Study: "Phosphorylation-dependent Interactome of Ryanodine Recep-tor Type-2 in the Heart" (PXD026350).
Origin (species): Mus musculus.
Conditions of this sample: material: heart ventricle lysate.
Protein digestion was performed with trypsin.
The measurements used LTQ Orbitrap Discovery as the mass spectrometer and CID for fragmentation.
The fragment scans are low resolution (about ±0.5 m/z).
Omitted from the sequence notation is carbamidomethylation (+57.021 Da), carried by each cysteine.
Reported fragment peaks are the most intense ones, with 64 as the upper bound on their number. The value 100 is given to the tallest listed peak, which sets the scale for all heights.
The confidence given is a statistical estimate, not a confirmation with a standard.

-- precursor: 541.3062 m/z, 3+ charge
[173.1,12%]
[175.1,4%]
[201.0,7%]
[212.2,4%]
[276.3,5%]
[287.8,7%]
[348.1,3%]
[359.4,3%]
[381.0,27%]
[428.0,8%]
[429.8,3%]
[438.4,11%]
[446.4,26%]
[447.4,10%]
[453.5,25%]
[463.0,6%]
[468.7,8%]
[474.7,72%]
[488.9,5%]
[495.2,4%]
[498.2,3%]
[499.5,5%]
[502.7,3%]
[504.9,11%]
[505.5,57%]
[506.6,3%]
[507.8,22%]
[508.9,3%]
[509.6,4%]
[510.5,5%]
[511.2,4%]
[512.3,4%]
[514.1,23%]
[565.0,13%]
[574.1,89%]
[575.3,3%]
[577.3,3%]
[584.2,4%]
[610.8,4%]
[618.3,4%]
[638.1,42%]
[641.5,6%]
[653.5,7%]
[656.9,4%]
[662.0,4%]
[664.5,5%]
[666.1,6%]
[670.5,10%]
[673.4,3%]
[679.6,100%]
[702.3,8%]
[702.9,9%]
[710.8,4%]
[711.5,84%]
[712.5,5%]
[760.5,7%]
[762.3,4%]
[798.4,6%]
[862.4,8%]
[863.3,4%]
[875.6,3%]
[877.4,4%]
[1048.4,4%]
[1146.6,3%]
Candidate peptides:
#1 TVM(ox)KTGLDSVKSALR - 0.99
Matched intensity: 54% | From protein: Ryanodine receptor 2 (Ryr2, E9Q401) | Residues: 3043-3057 | Neutral mass: 1620.897 Da
Assignments:
173.1 a2
175.1 y1
201.0 b2
348.1 b3
359.4 y3
381.0 y7(2+)
438.4 y8(2+)
446.4 y4
447.4 y4 iso1
474.7 y13(3+)
507.8 y14(3+)
565.0 y11-H2O(2+)
574.1 y11(2+) or y5
577.3 b5
638.1 y12(2+)
673.4 y6
711.5 y13(2+)
760.5 y7
862.4 b8
863.3 b8 iso1
875.6 y8
1146.6 y11